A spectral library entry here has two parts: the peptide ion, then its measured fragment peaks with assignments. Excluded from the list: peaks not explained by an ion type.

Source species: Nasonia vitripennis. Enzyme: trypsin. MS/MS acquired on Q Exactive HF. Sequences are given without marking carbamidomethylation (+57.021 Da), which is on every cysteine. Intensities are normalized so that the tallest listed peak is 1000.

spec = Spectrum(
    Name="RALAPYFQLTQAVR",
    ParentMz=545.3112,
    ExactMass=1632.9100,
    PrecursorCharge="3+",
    peaks=[(120.081, 1000, "Imm-F"), (136.075, 89, "Imm-Y"), (175.119, 195, "y1"), (215.139, 56, "internal-LT"), (255.162, 60, "b5++"), (276.133, 81, "internal-FQ"), (345.225, 82, "y3"), (399.236, 45, "y7-H2O++"), (412.266, 392, "b4"), (473.281, 136, "y4"), (574.330, 498, "y5"), (644.390, 203, "a6"), (672.381, 674, "b6"), (687.414, 395, "y6"), (791.454, 115, "a7"), (797.454, 45, "y7-H2O"), (798.449, 115, "y7-NH3"), (815.472, 244, "y7"), (819.448, 186, "b7"), (947.508, 156, "b8"), (962.535, 62, "y8")]
)
Match probability: 99%

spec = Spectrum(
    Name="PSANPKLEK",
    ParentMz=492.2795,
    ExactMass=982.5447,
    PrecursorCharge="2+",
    peaks=[(70.066, 1000, "Imm-P"), (84.081, 400, "Imm-K-NH3"), (86.097, 177, "Imm-L/I"), (102.055, 50, "Imm-E"), (129.102, 961, "y1-H2O"), (130.086, 195, "y1-NH3"), (147.112, 354, "y1"), (157.097, 271, "a2"), (167.081, 49, "b2-H2O"), (185.092, 315, "b2"), (226.155, 189, "internal-PK"), (238.119, 86, "b3-H2O"), (258.145, 79, "y2-H2O"), (276.155, 89, "y2"), (370.170, 174, "b4"), (389.237, 78, "y3"), (443.752, 82, "y8++"), (483.267, 51, "parent-H2O++"), (614.389, 310, "y5"), (728.427, 81, "y6"), (799.460, 191, "y7"), (886.493, 299, "y8")]
)
Match probability: 99%

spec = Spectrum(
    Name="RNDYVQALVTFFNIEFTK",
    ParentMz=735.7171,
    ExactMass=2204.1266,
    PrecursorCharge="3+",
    peaks=[(173.128, 54, "internal-VT-CO"), (183.112, 55, "internal-VT-H2O"), (201.123, 86, "internal-VT"), (221.128, 141, "internal-TF-CO"), (228.133, 63, "internal-VQ"), (248.160, 81, "y2"), (249.122, 80, "internal-TF"), (262.118, 55, "internal-FN"), (324.658, 129, "b5++"), (386.177, 69, "b3"), (388.686, 293, "b6++"), (395.228, 207, "y3"), (415.693, 45, "b7-NH3++"), (424.205, 381, "b7++"), (480.747, 75, "b8++"), (524.270, 189, "y4"), (549.240, 238, "b4"), (571.798, 66, "b10-H2O++"), (580.802, 64, "b10++"), (637.354, 90, "y5"), (648.308, 307, "b5"), (751.396, 218, "y6"), (776.367, 374, "b6"), (819.407, 143, "a7"), (847.403, 1000, "b7"), (898.464, 485, "y7"), (932.493, 145, "a8"), (960.487, 624, "b8"), (1045.530, 299, "y8"), (1059.558, 173, "b9"), (1142.590, 119, "b10-H2O"), (1146.580, 538, "y9"), (1160.599, 60, "b10"), (1245.648, 224, "y10"), (1358.727, 55, "y11")]
)
Match probability: 99%